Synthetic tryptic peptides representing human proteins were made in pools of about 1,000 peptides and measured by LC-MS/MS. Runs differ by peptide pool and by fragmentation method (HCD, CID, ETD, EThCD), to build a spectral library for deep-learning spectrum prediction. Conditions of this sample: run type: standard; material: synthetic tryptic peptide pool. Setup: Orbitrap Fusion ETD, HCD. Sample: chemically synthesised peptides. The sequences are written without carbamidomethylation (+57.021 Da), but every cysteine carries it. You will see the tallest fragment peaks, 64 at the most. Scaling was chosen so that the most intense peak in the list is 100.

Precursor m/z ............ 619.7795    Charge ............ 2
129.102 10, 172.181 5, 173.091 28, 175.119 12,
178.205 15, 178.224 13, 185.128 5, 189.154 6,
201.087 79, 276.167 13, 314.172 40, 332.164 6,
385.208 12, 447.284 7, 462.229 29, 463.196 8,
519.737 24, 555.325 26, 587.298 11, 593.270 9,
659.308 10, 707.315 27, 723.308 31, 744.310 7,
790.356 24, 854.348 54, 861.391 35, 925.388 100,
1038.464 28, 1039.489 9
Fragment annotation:
y1: 175.119
y2: 276.167
y4: 462.229
y5: 593.270
y6: 707.315
y7: 854.348
y8: 925.388
y8^2: 463.196
y9: 1038.464
y9^2: 519.737
b2: 201.087
b3: 314.172
b4: 385.208
y7-CH4SO: 790.356
y8-CH4SO: 861.391
a2: 173.091
int IA: 185.128
int IAM[Oxidation]: 332.164
Hits:
1. AEIAM[Oxidation]NMGETR (90%)
2. AEIAMNM[Oxidation]GETR (10%)
Mods: oxidation on M5
Molecular formula: C48H83N15O19S2
Precursor mass error: +1.1 ppm
Bond coverage: 8 of 10
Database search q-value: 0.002
Measured neutral mass: 1237.544 Da
Residues the ladder does not order: A1-E2, G8-E9